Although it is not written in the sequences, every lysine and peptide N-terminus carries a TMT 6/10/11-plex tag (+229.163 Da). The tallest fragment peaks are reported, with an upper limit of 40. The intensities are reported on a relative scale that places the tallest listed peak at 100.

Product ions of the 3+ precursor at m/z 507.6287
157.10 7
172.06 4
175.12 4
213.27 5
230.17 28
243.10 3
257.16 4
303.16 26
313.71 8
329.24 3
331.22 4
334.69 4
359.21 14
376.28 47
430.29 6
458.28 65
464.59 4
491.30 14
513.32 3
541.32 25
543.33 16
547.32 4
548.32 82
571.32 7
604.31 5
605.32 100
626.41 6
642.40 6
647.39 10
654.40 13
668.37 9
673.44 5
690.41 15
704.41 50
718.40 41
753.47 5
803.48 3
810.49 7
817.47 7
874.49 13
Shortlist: {"EVM[Oxidation]IVGVGDK": "near certain"}
Molecular formula: C61[13C]8H119N13[15N]2O20S | Precursor mass error: -2.8 ppm | Backbone bonds with an ion: 9 of 9 | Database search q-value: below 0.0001 | Measured neutral mass: 1519.864 Da | Order taken from the database: none
Identified fragments:
b3 605.32
y3 548.32
b2 458.28
y5 704.41
y1 376.28
b4 718.40
tag ion 230.17
b3-CH4SO 541.32
a4 690.41
y2 491.30
b1 359.21
b6 874.49
b4-CH4SO 654.40
y4 647.39
internal VG 157.10
b5 817.47
b6-CH4SO 810.49
a2 430.29
b5-CH4SO 753.47
a1 331.22
y6 803.48
Probable second peptide in the scan: VVDVPDPPEAVR (3+, m/z 507.95): y1 175.12, b3 543.33, y5 571.32, b4 642.40, y6 668.37

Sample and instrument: Species sampled: Equus caballus. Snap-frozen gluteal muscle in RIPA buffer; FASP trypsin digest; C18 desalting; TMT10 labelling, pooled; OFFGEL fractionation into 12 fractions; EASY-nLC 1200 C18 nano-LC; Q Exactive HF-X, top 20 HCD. Recorded for this sample: strain: Warmblood; material: gluteus medius muscle; mixed groups: myofibrillar myopathy and control horses in one TMT10 set; extract: RIPA buffer protein extract, tryptic peptides. Enzyme used for proteolysis: trypsin.